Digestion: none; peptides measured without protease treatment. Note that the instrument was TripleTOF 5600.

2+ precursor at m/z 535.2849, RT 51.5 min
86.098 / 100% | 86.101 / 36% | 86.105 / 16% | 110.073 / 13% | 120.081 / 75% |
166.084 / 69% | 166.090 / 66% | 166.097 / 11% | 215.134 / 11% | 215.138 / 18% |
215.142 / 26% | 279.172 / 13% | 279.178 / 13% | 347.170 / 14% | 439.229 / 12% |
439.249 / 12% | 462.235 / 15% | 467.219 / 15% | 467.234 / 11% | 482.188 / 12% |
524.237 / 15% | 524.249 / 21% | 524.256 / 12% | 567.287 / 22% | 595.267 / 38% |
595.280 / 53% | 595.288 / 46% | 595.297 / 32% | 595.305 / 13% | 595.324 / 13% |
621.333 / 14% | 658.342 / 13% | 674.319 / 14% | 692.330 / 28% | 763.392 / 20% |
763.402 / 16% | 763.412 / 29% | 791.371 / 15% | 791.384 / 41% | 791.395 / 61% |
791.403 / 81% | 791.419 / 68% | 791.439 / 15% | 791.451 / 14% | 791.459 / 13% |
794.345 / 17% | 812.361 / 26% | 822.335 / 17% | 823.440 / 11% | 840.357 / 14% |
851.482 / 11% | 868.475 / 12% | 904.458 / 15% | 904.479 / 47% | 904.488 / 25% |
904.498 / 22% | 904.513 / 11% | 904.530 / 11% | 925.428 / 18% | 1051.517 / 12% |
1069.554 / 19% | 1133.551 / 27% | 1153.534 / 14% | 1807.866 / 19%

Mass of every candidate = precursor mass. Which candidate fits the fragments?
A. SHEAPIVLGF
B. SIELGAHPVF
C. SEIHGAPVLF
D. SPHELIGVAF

Answer: C

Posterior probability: 99%
Annotated peaks: 166.084: y1, 279.172: y2, 467.219: b4, 524.249: b5, 595.280: b6, 692.330: b7, 791.403: b8, 904.488: b9, 674.319: b7-H2O, 439.229: a4, 567.287: a6, 763.402: a8, 1069.554: precursor, 86.098: immonium L/I, 110.073: immonium H, 120.081: immonium F